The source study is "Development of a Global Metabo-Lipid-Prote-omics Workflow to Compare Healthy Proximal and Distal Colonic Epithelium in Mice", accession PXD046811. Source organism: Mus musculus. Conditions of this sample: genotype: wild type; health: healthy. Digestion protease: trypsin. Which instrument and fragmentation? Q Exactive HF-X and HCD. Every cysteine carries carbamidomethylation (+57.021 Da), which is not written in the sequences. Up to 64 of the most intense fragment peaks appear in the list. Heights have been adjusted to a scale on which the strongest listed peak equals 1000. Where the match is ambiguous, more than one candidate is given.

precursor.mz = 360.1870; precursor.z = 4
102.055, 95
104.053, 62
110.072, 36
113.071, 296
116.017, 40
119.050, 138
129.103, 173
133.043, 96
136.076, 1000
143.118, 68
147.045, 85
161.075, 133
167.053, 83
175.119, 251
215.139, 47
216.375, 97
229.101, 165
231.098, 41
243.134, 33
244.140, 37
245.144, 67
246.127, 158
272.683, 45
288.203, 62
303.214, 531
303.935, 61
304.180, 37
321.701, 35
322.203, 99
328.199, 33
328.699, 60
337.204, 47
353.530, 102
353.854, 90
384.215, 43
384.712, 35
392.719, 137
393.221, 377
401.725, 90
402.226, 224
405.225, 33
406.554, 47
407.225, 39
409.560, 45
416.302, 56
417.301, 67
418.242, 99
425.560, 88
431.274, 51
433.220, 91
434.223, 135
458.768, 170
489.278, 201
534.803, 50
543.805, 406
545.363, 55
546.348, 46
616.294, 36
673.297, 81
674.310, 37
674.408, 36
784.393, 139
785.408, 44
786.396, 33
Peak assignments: 175.12 y1 +R; 303.21 y2 +K; 418.24 y3 +D; 489.28 y4 +A; 245.14 y4^2; 543.81 y10^2; 406.55 y11^3 +M; 425.56 y12^3 +G; 534.80 y10-18^2; 674.31 b6-18; 104.05 Imm-M; 136.08 Imm-Y
Rank 1: YGMSRPGSIADKR (0.99)
Modifications: none
Formula: C60H100N20O19S
Calculated monoisotopic mass: 1436.7194 Da
Mass error: -0.4 ppm
Matched intensity: 38%
Bond coverage: 7 of 12
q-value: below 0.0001
Species: Mus musculus
Order taken from the database: S4-I9